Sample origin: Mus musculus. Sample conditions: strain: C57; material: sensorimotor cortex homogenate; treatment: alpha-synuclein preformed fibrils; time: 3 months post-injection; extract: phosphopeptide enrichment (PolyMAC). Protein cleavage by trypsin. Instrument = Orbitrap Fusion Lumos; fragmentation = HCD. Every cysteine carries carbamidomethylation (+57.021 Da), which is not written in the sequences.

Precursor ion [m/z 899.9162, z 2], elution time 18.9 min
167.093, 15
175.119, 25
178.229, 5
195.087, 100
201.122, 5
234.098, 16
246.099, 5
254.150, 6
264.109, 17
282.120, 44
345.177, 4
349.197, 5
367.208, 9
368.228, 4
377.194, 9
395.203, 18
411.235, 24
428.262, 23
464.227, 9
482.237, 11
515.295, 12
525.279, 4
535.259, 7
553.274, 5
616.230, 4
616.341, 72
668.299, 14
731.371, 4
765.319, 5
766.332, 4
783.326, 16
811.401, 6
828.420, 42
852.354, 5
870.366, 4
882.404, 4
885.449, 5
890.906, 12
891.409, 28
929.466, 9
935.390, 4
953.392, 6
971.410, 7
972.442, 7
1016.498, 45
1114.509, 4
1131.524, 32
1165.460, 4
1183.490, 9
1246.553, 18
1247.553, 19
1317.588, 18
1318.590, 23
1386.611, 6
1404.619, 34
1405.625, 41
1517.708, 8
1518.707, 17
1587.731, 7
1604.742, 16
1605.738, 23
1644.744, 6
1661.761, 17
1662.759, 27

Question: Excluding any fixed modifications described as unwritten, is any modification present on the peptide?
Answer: No modification to report.

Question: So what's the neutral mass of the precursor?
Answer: That works out to 1797.818 Da: (m/z − 1.00728) × 2.

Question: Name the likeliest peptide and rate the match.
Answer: HGSLSADDSTPDTSPGVR
Probability: 0.99
Other possibilities: nothing close

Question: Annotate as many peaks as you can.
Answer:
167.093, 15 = a(2)
175.119, 25 = y(1)
178.229, 5 = ?
195.087, 100 = b(2)
201.122, 5 = internal SL
234.098, 16 = ?
246.099, 5 = ?
254.150, 6 = internal PGV
264.109, 17 = b(3)-H2O
282.120, 44 = b(3)
345.177, 4 = internal GSLS
349.197, 5 = ?
367.208, 9 = a(4)
368.228, 4 = ?
377.194, 9 = b(4)-H2O
395.203, 18 = b(4)
411.235, 24 = y(4)-NH3
428.262, 23 = y(4)
464.227, 9 = b(5)-H2O
482.237, 11 = b(5)
515.295, 12 = y(5)
525.279, 4 = a(6)
535.259, 7 = b(6)-H2O
553.274, 5 = b(6)
616.230, 4 = ?
616.341, 72 = y(6)
668.299, 14 = b(7)
731.371, 4 = y(7)
765.319, 5 = b(8)-H2O
766.332, 4 = ?
783.326, 16 = b(8)
811.401, 6 = y(8)-NH3
828.420, 42 = y(8)
852.354, 5 = b(9)-H2O
870.366, 4 = b(9)
882.404, 4 = ?
885.449, 5 = ?
890.906, 12 = p-H2O++
891.409, 28 = p-NH3++
929.466, 9 = y(9)
935.390, 4 = ?
953.392, 6 = b(10)-H2O
971.410, 7 = b(10)
972.442, 7 = ?
1016.498, 45 = y(10)
1114.509, 4 = y(11)-NH3
1131.524, 32 = y(11)
1165.460, 4 = b(12)-H2O
1183.490, 9 = b(12)
1246.553, 18 = y(12)
1247.553, 19 = y(12) isotope
1317.588, 18 = y(13)
1318.590, 23 = y(13) isotope
1386.611, 6 = y(14)-H2O
1404.619, 34 = y(14)
1405.625, 41 = y(14) isotope
1517.708, 8 = y(15)
1518.707, 17 = ?
1587.731, 7 = y(16)-NH3
1604.742, 16 = y(16)
1605.738, 23 = y(16) isotope
1644.744, 6 = y(17)-NH3
1661.761, 17 = y(17)
1662.759, 27 = y(17) isotope